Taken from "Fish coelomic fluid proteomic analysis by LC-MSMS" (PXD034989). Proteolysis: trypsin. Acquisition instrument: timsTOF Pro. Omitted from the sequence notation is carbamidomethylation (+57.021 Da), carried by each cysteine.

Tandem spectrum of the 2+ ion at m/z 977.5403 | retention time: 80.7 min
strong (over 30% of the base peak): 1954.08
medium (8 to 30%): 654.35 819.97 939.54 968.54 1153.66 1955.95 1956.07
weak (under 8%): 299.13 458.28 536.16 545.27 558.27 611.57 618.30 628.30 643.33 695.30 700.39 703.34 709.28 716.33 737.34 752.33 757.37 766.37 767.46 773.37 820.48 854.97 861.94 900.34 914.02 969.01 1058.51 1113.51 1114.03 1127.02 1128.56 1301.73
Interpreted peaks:
ion	m/z
b6	654.35
y7	767.46
y15^2	819.97
y16-NH3^2	854.97
y9	939.54
parent-H2O^2	968.54
parent-NH3^2	969.01
y11	1153.66
parent	1954.08
Assignment: EVSPQLFTIATLTGHAIR (confidence 90%)
Modified residues: none; Formula: C88H144N24O26; Calculated mass: 1953.0684 Da; Precursor mass error: -1.2 ppm; Bonds covered: 5 of 17; Neutral mass: 1953.066 Da; Residues whose order the peaks leave open: E1-S3, P4-L6, T8-I9, A10-T11, L12-R18